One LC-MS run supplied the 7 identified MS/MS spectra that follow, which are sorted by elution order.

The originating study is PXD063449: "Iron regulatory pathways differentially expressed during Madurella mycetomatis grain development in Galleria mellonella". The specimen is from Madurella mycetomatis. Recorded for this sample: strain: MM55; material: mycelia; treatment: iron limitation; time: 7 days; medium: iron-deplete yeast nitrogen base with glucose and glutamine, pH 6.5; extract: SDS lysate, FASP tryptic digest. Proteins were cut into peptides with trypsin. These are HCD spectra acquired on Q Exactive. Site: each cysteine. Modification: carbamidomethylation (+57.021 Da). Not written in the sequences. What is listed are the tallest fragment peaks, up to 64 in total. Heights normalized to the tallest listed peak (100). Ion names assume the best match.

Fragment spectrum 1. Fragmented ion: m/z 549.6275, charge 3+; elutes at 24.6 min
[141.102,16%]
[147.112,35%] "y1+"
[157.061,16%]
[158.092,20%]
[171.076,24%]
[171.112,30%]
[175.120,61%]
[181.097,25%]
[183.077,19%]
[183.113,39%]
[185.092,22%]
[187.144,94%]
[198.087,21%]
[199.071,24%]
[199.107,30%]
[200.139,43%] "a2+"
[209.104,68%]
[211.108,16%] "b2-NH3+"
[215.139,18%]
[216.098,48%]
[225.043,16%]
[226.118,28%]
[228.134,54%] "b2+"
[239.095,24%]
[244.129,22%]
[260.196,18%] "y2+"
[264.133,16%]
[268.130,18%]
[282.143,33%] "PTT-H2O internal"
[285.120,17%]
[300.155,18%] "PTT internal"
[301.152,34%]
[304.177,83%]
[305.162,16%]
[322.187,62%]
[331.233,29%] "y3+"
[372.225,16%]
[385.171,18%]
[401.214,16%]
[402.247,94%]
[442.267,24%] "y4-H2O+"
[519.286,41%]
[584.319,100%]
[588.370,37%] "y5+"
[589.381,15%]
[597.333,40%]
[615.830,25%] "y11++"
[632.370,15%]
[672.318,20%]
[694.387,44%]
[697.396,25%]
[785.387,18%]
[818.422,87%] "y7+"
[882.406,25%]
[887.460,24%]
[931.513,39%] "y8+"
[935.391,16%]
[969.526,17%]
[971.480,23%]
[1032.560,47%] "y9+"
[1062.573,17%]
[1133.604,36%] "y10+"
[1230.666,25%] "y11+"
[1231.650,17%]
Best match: INTSPTTIDDKEALK via the M+1 peak 99%

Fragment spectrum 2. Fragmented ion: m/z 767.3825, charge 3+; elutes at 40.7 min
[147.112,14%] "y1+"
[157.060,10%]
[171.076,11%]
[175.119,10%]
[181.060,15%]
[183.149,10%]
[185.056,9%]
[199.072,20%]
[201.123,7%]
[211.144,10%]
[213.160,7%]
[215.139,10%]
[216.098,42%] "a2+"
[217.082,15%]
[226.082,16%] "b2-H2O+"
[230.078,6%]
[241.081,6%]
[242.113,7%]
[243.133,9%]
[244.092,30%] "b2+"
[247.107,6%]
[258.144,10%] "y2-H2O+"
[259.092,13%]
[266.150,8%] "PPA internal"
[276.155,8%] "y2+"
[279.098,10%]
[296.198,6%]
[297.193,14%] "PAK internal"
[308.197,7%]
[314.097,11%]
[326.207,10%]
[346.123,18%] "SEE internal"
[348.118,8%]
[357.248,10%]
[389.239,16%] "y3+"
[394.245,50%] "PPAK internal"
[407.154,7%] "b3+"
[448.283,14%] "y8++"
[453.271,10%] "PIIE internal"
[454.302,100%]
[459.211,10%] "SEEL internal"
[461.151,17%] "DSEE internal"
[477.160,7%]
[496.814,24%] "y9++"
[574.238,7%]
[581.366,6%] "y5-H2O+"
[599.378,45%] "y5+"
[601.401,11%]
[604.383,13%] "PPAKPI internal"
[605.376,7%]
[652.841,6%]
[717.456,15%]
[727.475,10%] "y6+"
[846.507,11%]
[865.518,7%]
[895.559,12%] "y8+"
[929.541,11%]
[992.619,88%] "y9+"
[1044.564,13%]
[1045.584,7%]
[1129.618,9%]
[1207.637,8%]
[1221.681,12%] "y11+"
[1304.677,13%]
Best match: NEYDSEELVNDPPAKPIIEK 99%

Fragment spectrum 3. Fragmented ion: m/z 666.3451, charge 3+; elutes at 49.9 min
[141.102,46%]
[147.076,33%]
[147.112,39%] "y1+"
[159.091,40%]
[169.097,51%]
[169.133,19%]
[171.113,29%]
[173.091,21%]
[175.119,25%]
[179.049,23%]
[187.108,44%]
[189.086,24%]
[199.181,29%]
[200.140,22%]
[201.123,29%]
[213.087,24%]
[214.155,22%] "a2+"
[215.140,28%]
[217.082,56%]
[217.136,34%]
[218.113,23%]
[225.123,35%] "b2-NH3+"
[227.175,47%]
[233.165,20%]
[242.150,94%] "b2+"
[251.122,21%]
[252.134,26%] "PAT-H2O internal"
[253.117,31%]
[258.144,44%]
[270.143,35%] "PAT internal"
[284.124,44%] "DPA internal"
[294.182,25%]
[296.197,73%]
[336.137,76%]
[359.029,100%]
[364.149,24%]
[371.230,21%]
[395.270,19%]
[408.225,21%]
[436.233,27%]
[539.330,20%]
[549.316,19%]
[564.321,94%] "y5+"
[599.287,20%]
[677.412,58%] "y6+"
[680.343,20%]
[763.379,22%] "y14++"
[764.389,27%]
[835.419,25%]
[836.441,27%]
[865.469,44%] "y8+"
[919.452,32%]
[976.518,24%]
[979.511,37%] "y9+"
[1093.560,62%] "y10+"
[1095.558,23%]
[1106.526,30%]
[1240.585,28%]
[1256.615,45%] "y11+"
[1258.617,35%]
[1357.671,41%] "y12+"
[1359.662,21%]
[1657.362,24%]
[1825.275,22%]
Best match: IQLDPATYNNGMIGGFRK via the M+2 peak 99%

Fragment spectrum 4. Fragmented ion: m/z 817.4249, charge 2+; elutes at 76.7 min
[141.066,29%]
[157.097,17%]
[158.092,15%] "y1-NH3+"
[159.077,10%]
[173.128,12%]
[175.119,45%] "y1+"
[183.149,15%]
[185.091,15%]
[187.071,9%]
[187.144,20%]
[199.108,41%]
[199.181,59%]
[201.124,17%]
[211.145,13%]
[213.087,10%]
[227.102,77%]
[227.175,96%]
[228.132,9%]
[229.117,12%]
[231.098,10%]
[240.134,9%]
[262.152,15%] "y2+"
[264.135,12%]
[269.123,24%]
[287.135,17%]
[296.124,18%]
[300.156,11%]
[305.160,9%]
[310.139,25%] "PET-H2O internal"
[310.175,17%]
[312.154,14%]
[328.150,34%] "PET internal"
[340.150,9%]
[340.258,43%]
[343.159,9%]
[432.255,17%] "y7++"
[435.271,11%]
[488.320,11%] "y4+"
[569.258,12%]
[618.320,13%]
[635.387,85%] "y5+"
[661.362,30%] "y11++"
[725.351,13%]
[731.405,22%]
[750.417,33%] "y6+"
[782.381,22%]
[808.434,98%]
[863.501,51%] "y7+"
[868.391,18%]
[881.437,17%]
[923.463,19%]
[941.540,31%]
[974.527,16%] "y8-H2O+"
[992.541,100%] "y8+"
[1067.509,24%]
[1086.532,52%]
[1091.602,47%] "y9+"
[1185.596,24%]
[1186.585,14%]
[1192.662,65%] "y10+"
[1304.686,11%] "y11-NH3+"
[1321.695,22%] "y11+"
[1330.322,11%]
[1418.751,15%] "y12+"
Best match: GASPETVELDFLLSR 99%

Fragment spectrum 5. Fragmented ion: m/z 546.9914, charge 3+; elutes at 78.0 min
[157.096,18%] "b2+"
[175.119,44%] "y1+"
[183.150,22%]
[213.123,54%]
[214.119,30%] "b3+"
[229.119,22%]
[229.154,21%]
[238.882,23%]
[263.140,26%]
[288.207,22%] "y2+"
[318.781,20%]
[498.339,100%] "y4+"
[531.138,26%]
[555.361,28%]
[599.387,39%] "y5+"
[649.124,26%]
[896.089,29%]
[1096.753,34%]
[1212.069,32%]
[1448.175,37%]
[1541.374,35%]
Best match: GVGAALGASELLTPILR via the M+1 peak 90%

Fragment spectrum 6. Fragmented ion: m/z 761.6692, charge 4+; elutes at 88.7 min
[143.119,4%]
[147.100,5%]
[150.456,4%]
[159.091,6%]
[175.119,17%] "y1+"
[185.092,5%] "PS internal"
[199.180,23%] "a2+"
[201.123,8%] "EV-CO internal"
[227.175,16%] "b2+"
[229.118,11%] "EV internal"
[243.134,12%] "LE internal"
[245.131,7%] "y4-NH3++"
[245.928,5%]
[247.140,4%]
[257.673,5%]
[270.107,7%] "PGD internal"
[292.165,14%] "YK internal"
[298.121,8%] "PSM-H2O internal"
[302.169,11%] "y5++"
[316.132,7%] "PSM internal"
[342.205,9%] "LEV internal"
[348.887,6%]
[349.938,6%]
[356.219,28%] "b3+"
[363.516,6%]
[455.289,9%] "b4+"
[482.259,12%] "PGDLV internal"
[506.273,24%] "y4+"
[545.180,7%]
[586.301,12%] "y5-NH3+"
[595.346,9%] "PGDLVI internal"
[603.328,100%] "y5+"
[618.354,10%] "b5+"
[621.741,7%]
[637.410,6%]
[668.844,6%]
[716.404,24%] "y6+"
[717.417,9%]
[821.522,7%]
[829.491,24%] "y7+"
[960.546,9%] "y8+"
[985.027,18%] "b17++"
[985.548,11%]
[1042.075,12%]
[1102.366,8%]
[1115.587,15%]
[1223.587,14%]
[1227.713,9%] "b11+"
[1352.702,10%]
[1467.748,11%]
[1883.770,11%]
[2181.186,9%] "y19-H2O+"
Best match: ILEVYKPGDLVIVHDYNLMLLPSMLR via the M+2 peak 90%

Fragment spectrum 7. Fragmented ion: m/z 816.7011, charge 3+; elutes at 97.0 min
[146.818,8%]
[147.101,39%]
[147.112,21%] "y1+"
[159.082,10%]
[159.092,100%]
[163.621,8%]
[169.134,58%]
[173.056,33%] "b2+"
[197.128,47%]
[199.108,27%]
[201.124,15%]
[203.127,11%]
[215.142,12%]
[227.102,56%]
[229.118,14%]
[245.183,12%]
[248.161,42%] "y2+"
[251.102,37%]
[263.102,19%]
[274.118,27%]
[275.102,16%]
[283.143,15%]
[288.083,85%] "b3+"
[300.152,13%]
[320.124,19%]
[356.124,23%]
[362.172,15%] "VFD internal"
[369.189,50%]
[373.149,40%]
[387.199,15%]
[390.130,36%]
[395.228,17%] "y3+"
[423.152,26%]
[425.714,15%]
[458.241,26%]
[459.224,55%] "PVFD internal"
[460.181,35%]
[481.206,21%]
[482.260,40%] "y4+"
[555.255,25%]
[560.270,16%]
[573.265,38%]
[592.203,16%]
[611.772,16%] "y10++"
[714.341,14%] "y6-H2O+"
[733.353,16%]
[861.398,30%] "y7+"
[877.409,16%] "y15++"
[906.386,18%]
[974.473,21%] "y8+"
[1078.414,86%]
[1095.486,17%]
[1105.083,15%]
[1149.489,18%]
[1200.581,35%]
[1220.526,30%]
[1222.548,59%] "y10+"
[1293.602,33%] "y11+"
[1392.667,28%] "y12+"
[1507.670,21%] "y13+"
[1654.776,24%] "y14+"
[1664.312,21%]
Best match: GDDYFPVFDVAPEIESYSFTK and a sodium ion in place of a proton (+21.982 Da), position not fixed by the fragments 90%